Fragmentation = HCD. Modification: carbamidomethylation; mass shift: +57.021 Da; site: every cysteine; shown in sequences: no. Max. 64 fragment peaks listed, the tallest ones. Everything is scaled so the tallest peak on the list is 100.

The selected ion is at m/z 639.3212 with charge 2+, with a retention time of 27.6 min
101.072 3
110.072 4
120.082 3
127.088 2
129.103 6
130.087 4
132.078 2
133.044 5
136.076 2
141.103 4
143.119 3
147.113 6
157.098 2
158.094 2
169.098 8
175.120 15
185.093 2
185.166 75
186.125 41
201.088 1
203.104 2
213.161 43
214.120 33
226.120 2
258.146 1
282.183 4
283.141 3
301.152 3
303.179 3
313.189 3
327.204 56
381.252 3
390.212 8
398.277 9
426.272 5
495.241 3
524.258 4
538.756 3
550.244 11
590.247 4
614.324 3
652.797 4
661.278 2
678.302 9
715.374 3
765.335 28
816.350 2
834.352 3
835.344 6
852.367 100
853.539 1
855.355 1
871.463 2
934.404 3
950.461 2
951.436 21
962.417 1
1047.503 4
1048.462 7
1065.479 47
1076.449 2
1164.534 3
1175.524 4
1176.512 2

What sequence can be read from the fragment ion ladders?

With a charge of 2+, the precursor at m/z 639.3212 amounts to 1276.628 Da as a neutral molecule.

For the y series, read from the C-terminus and start from water plus a proton (19.018):
y1 175.120: +156.102 = R
y2 303.179: +128.059 = Q
y3 390.212: +87.033 = S
y4 550.244: +160.032 = C(+57.02)
y5 678.302: +128.058 = Q
y6 765.335: +87.033 = S
y7 852.367: +87.032 = S
y8 951.436: +99.069 = V
y9 1065.479: +114.043 = N
Step from the final y ion to the whole peptide (MH+): 212.16 = a gap, perhaps L/I + V

b ladder, read from the N-terminal end, beginning with a proton (1.007):
b2 213.161: +212.154 = a gap, perhaps L/I + V
b3 327.204: +114.043 = N
b4 426.272: +99.068 = V

What the steps support is [212.154 Da]NVSSQCSQR; they leave the rest open.

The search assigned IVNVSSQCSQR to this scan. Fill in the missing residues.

The gap of 212.154 is IV, calculated 212.152.
Its calculated mass is 1276.619 Da, and the precursor gives 1276.628.

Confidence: very high, 99%
Peak labels:
  175.120 y1
  303.179 y2
  390.212 y3
  550.244 y4
  678.302 y5
  765.335 y6
  852.367 y7
  951.436 y8
  1065.479 y9
  213.161 b2
  327.204 b3
  426.272 b4
  158.094 y1-NH3
  661.278 y5-NH3
  834.352 y7-H2O
  835.344 y7-NH3
  934.404 y8-NH3
  1048.462 y9-NH3
  185.166 a2
  398.277 a4
  186.125 internal VN-CO
  214.120 internal VN
  283.141 internal NVS-H2O
  301.152 internal NVS
  313.189 internal VNV
  101.072 immonium Q
  133.044 immonium C(cam)